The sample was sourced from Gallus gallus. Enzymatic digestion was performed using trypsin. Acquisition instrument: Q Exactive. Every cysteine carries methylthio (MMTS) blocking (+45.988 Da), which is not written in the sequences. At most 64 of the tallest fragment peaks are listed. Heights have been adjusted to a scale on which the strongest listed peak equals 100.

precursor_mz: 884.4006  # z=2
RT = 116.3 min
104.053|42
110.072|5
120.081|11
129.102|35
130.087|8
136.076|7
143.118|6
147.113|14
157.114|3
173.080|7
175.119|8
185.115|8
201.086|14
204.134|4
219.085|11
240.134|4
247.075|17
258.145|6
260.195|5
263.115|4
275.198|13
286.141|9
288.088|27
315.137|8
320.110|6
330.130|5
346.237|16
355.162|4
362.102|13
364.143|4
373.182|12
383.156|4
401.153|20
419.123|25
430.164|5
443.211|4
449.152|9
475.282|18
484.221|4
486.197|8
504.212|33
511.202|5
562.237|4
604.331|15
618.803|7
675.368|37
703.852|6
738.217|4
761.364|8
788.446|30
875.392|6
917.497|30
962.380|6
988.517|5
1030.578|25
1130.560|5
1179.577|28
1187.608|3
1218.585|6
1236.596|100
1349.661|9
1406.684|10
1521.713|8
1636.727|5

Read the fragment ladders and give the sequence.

The precursor ion (m/z 884.4006, charge 2+) has a neutral mass of 1766.787 Da.

The y ions, taken from the C-terminus, build up from water plus a proton (19.018):
y1 147.113: +128.095 = K
y 475.282: +328.169 = a gap (residues unknown)
y 604.331: +129.049 = E
y 675.368: +71.037 = A
y 788.446: +113.078 = L/I
y 917.497: +129.051 = E
y 1030.578: +113.081 = L/I
y 1179.577: +148.999 = C(+45.99)
y 1236.596: +57.019 = G
y 1349.661: +113.065 = L/I
y 1406.684: +57.023 = G
y 1521.713: +115.029 = D
y 1636.727: +115.014 = D
Interval from the last y ion to the full peptide (MH+): 131.07 = M

For the b series, read from the N-terminus and start from a proton (1.007):
b2 247.075: +246.068 = maybe C(+45.99) + P, or D + M; order not shown
b3 362.102: +115.027 = D
b4 419.123: +57.021 = G
b 738.217: +319.094 = a gap (residues unknown)

So far the sequence reads MDDGLGCLELAE(328.169 Da)K, with masses in place of the unread parts. Each L may be isoleucine.

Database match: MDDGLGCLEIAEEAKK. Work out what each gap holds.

- EAK: calculated 328.175, observed 328.169
Calculated mass 1766.789 Da; observed 1766.787 Da.

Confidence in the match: 99%
Fragment ions:
- 147.113: y1
- 475.282: y4
- 604.331: y5
- 675.368: y6
- 788.446: y7
- 917.497: y8
- 1030.578: y9
- 1179.577: y10
- 1236.596: y11
- 618.803: y11 2+
- 1349.661: y12
- 1406.684: y13
- 703.852: y13 2+
- 1521.713: y14
- 761.364: y14 2+
- 1636.727: y15
- 247.075: b2
- 362.102: b3
- 419.123: b4
- 738.217: b7
- 129.102: y1-H2O
- 130.087: y1-NH3
- 1218.585: y11-H2O
- 875.392: prec-H2O 2+
- 201.086: int(AE)
- 286.141: int(DGL)
- 320.110: int(LGC)
- 330.130: int(AEE)
- 443.211: int(EIAE)
- 449.152: int(GCLE)
- 104.053: imm M